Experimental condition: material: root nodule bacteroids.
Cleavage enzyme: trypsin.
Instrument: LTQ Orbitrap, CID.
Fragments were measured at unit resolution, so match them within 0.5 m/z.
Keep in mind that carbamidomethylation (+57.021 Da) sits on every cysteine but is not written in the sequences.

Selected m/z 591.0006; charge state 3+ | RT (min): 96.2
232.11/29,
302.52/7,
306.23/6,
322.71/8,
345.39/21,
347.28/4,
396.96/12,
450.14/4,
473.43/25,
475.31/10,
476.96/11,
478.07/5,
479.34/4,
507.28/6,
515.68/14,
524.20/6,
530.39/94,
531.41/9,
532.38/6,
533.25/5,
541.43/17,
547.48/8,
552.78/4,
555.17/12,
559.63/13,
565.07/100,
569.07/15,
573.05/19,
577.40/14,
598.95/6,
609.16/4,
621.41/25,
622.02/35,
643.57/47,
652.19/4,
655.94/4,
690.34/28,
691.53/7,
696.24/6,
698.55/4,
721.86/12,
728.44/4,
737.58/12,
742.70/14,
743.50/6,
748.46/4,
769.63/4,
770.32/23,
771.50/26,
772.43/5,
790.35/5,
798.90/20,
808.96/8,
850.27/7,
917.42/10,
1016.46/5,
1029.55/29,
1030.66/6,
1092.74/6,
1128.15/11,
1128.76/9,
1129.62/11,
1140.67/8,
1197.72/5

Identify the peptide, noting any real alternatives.
TQAFEIPELVLGQLGR
Est. probability: 99%

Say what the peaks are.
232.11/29 y2,
302.52/7 n/a,
306.23/6 n/a,
322.71/8 n/a,
345.39/21 y3,
347.28/4 n/a,
396.96/12 n/a,
450.14/4 n/a,
473.43/25 y4,
475.31/10 n/a,
476.96/11 n/a,
478.07/5 n/a,
479.34/4 n/a,
507.28/6 n/a,
515.68/14 b9²⁺,
524.20/6 n/a,
530.39/94 y5,
531.41/9 y5 isotope,
532.38/6 n/a,
533.25/5 n/a,
541.43/17 y10²⁺,
547.48/8 n/a,
552.78/4 n/a,
555.17/12 n/a,
559.63/13 n/a,
565.07/100 b10²⁺,
569.07/15 n/a,
573.05/19 n/a,
577.40/14 b5,
598.95/6 n/a,
609.16/4 n/a,
621.41/25 b11²⁺,
622.02/35 n/a,
643.57/47 y6,
652.19/4 n/a,
655.94/4 n/a,
690.34/28 b6,
691.53/7 b6 isotope,
696.24/6 n/a,
698.55/4 n/a,
721.86/12 n/a,
728.44/4 n/a,
737.58/12 n/a,
742.70/14 y7,
743.50/6 n/a,
748.46/4 n/a,
769.63/4 b7-H2O,
770.32/23 n/a,
771.50/26 y14²⁺,
772.43/5 n/a,
790.35/5 n/a,
798.90/20 b15²⁺,
808.96/8 n/a,
850.27/7 n/a,
917.42/10 n/a,
1016.46/5 n/a,
1029.55/29 b9,
1030.66/6 b9 isotope,
1092.74/6 n/a,
1128.15/11 n/a,
1128.76/9 b10,
1129.62/11 n/a,
1140.67/8 n/a,
1197.72/5 n/a